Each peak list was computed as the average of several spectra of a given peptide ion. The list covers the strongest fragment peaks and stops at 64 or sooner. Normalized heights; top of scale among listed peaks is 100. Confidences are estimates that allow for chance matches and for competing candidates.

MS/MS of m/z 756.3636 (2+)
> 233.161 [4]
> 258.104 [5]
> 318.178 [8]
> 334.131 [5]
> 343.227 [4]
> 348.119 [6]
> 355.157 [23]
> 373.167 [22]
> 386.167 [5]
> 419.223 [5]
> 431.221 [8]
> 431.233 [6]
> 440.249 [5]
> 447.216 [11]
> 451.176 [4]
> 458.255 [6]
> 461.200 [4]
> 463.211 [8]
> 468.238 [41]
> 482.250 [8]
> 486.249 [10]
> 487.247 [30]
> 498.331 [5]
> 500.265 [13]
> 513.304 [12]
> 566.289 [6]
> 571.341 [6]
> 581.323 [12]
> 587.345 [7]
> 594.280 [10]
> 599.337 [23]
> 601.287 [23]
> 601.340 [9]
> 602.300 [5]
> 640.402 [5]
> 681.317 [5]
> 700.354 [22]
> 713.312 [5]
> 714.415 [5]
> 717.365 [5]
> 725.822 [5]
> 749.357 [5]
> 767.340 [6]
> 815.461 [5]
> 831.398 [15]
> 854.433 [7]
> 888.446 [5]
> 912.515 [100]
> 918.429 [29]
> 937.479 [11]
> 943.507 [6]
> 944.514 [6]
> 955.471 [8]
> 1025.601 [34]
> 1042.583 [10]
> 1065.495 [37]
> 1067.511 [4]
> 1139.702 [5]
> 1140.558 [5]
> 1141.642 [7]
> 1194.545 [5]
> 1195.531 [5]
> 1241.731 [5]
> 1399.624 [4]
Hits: {"LGFEFSMVNPDGAK": "99%"}
PTMs: none | Chemical formula: C68H102N16O21S | Explained intensity: 33% | Bond coverage: 7 of 13 | Order taken from the database: L1-F3, P10-K14
Peak annotations: {"y5": 487.247, "y6": 601.287, "y7": 700.354, "y8": 831.398, "y9": 918.429, "y10": 1065.495, "y11": 1194.545, "b3": 318.178, "b4": 447.216, "b5": 594.280, "b6": 681.317, "y4-NH3": 373.167, "a4": 419.223, "a5": 566.289, "int. GFE": 334.131, "y6 13C": 602.300, "y11 13C": 1195.531}

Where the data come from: The sample analysed here came from Zea mays. Method used for fragmentation: CID.